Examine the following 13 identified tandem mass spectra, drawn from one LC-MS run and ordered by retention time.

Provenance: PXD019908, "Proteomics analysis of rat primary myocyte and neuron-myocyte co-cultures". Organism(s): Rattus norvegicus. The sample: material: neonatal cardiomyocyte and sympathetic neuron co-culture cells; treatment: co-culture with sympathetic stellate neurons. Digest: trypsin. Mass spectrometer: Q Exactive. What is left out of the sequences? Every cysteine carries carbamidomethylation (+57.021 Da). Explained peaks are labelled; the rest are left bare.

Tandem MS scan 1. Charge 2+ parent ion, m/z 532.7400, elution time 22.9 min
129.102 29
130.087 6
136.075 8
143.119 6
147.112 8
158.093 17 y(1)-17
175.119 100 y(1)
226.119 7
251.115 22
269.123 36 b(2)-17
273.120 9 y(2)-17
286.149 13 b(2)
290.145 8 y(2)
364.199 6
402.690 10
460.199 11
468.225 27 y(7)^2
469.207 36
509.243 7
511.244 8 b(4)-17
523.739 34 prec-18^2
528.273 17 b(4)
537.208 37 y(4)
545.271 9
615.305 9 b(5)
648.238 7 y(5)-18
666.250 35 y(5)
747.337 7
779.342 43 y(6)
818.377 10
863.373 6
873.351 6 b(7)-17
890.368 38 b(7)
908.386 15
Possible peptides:
  ERLESCDR | confident, 99%
PTMs: only the fixed ones
Monoisotopic mass: 1063.4717 Da
Precursor mass error: -5.8 ppm
Order taken from the database: none

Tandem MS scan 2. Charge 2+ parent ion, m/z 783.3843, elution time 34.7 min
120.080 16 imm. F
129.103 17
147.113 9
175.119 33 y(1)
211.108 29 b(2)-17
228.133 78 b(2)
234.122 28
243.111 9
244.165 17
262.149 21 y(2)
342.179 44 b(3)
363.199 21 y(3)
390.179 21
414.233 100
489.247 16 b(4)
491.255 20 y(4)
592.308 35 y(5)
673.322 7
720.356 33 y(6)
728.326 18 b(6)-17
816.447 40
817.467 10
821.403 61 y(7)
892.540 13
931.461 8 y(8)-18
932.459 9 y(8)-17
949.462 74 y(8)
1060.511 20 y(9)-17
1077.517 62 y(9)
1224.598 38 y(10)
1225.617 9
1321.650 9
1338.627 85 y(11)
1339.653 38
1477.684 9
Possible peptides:
  VQNFQQTQTQTSR | confident, 99%
PTMs: none
Monoisotopic mass: 1564.7594 Da
Precursor mass error: -3.4 ppm
Order taken from the database: V1-Q2

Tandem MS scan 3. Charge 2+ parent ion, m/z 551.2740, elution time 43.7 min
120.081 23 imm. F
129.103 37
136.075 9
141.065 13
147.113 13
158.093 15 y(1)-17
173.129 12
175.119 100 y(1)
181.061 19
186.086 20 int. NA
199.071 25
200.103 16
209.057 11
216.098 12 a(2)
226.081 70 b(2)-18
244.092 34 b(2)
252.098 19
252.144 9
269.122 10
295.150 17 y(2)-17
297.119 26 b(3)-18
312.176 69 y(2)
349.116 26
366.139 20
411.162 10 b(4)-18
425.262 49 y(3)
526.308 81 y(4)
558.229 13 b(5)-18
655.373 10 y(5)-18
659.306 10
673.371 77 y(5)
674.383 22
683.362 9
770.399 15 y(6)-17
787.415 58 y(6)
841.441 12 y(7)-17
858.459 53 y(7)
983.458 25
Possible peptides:
  ENANFTIHR | confident, 99%
PTMs: none
Monoisotopic mass: 1100.5363 Da
Precursor mass error: -2.6 ppm
Order taken from the database: E1-N2

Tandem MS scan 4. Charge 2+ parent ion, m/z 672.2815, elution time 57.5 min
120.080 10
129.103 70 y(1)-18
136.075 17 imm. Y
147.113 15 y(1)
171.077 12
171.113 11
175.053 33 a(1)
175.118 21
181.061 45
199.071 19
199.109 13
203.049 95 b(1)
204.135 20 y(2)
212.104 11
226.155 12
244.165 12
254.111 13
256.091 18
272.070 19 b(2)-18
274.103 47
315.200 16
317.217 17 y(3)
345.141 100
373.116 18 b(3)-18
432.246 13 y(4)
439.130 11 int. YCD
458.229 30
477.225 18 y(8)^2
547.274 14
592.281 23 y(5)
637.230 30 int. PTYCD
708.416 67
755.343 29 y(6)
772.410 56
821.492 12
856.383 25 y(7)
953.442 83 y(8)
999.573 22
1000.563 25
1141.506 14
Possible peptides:
  [Acetyl]-CSTPTYCDLGK | confident, 99%
PTMs: acetylation on the N-terminus
Monoisotopic mass: 1342.5533 Da
Precursor mass error: -3.6 ppm
Order taken from the database: S2-T3

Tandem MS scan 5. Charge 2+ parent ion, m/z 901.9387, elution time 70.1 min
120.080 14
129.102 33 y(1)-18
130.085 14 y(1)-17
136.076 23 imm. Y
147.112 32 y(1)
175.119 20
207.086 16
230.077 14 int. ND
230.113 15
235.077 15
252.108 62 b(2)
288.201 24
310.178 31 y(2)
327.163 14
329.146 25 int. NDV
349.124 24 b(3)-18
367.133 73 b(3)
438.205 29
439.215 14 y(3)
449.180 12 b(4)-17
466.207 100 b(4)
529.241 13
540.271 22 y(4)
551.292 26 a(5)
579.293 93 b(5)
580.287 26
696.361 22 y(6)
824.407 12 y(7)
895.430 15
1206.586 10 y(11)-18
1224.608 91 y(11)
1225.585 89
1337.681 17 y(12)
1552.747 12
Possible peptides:
  HNDVIPTMAQGVTEYK | confident, 99%
PTMs: none
Monoisotopic mass: 1801.8669 Da
Precursor mass error: -2.2 ppm
Order taken from the database: H1-N2, P6-A9, G11-V12

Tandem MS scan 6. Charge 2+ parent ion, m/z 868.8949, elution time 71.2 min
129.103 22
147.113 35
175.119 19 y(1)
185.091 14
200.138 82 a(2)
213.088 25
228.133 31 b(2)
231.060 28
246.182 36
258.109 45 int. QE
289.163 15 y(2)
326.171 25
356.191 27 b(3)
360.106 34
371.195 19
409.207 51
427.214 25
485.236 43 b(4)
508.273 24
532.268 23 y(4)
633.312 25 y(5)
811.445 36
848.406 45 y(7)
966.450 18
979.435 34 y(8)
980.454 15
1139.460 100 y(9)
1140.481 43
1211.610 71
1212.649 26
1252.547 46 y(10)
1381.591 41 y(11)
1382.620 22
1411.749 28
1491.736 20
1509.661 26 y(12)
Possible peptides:
  NIQEICMSQTGWNR | confident, 99%
PTMs: only the fixed ones
Monoisotopic mass: 1735.7770 Da
Precursor mass error: -1.0 ppm
Order taken from the database: N1-I2, S8-Q9, G11-W12

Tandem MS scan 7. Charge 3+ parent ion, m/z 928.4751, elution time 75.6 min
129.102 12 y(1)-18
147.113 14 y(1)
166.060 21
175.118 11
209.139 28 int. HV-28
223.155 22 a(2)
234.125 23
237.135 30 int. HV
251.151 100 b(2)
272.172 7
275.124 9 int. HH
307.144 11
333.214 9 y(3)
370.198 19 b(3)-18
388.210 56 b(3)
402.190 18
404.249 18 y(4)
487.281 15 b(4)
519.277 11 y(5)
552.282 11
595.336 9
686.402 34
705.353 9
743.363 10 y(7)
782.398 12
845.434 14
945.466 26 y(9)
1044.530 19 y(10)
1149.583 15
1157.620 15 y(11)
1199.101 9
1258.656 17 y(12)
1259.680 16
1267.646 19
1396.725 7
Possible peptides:
  LHHVSSLAWLDEHTLVTTSHDASVK | confident, 99%
PTMs: none
Monoisotopic mass: 2782.4038 Da
Precursor mass error: -0.1 ppm
Order taken from the database: L1-H2, S5-H13, S19-H20, S23-V24

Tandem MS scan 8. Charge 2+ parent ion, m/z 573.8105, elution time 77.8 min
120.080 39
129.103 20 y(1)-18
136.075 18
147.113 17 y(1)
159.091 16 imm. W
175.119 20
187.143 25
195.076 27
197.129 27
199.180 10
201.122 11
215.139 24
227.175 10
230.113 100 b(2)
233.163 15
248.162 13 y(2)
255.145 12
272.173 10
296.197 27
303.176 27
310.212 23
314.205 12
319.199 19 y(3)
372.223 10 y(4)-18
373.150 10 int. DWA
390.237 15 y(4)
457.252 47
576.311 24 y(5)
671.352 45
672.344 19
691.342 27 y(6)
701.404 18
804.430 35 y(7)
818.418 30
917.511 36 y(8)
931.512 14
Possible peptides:
  TQILDWAATK | confident, 99%
PTMs: none
Monoisotopic mass: 1145.6081 Da
Precursor mass error: -1.4 ppm
Order taken from the database: T1-Q2

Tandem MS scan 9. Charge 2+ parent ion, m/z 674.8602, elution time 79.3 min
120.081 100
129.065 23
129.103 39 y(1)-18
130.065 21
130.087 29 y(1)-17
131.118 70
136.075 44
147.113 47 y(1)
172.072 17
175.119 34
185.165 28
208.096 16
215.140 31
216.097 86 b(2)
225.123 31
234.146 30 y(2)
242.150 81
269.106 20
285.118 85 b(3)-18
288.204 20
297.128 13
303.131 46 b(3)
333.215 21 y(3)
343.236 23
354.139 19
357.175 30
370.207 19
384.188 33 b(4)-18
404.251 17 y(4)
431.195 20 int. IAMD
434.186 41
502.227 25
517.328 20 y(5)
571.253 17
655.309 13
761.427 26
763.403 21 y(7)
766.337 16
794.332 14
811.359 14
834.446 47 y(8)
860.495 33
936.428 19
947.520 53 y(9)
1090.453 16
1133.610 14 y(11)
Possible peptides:
  TNSVIAMDLAVSK | confident, 99%
PTMs: none
Monoisotopic mass: 1347.7068 Da
Precursor mass error: -0.7 ppm
Order taken from the database: T1-N2, M7-D8

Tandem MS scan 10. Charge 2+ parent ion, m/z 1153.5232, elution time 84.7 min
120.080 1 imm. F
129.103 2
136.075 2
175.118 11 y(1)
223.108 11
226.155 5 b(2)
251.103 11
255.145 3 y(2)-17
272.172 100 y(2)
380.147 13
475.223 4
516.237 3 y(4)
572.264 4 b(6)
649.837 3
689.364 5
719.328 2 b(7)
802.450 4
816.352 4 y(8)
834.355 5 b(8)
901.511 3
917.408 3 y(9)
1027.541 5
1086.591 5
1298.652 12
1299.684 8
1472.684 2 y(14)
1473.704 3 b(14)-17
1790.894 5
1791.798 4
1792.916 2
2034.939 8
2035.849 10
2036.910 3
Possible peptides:
  KPSSGDFDLEEALTGGADEDPR | fairly confident, 90%
PTMs: none
Monoisotopic mass: 2305.0346 Da
Precursor mass error: -1.2 ppm
Order taken from the database: K1-P2, S3-D6, L9-L13, G15-D18, E19-D20

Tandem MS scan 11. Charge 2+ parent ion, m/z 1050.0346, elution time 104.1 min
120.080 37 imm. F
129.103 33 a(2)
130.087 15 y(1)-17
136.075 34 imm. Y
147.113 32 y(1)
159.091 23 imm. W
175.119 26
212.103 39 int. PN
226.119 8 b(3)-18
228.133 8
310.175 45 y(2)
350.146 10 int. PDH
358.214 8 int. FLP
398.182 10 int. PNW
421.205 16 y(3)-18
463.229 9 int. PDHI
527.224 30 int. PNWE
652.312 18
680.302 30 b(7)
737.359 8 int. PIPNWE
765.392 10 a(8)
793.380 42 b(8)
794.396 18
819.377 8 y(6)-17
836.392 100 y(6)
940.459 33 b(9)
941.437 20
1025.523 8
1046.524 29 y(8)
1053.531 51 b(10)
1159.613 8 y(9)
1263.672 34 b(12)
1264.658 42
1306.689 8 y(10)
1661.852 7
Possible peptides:
  GVSSPDHIFLPIPNWEYK | fairly confident, 90%
PTMs: none
Monoisotopic mass: 2098.0524 Da
Precursor mass error: +1.1 ppm
Order taken from the database: G1-H7, P11-I12, P13-E16

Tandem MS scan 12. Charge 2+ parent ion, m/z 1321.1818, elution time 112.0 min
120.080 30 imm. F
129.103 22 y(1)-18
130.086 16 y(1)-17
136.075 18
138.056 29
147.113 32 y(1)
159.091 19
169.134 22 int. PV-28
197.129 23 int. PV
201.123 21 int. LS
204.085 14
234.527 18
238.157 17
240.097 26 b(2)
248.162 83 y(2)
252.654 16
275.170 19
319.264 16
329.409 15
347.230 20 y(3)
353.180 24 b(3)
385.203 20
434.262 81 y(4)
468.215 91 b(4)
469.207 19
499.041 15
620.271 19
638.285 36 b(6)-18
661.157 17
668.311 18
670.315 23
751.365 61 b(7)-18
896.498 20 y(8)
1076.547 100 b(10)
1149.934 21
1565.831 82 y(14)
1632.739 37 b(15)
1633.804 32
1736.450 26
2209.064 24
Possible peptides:
  [Gln->pyro-Glu]-QQLDSTIGIHPVCAEIFTTLSVTK | fairly confident, 90%
PTMs: cyclisation to pyroglutamate on the N-terminus
Monoisotopic mass: 2640.3469 Da
Precursor mass error: +0.8 ppm
Order taken from the database: Q1-Q2, S5-H10, P11-E15, F17-L20

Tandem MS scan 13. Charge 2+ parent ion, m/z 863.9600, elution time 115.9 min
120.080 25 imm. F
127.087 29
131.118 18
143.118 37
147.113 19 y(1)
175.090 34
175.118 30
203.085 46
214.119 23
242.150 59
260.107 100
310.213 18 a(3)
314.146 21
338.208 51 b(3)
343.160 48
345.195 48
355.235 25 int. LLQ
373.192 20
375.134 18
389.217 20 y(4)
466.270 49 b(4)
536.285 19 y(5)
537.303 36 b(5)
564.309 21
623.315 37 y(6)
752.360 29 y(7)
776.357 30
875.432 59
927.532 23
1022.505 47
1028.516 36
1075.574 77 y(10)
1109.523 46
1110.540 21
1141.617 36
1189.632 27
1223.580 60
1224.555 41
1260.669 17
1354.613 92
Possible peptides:
  [Gln->pyro-Glu]-QLLQADPILESFGNAK | fairly confident, 90%
PTMs: cyclisation to pyroglutamate on the N-terminus
Monoisotopic mass: 1725.8938 Da
Precursor mass error: +6.8 ppm
Order taken from the database: Q1-L3, P7-L9, G13-A15